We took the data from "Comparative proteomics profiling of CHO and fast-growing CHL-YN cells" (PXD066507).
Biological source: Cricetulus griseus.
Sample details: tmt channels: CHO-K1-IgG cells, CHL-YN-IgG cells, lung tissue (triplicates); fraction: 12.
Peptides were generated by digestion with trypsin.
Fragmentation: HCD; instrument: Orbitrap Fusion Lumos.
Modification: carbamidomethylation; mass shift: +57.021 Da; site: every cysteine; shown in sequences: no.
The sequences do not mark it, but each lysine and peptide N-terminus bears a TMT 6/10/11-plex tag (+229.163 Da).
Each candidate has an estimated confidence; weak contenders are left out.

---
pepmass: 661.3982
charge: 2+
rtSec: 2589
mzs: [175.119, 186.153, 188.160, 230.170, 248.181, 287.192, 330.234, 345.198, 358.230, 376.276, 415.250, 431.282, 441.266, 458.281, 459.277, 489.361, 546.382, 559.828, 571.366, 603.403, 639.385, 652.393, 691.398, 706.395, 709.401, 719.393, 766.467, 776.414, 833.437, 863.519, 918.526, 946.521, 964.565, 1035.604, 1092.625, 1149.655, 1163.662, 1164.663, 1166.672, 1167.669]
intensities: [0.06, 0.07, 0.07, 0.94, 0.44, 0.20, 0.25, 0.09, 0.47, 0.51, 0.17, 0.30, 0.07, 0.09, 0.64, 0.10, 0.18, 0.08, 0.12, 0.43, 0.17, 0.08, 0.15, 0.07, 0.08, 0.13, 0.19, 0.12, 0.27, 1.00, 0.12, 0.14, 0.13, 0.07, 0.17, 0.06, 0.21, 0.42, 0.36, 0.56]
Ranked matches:
1. GATPYGGIK - 0.99
Molecular formula: C55[13C]8H102N12[15N]2O16
Intensity explained: 66%
Protein's organism: Cricetulus griseus
What each peak is: 230.170 [whole tag], 287.192 [b1], 330.234 [a2], 358.230 [b2], 376.276 [y1], 431.282 [a3], 441.266 [b3-H2O], 459.277 [b3], 489.361 [y2], 546.382 [y3], 603.403 [y4], 652.393 [p-H2O(2+)], 691.398 [a5], 719.393 [b5], 766.467 [y5], 776.414 [b6], 833.437 [b7], 863.519 [y6], 918.526 [a8], 946.521 [b8], 964.565 [y7], 1035.604 [y8]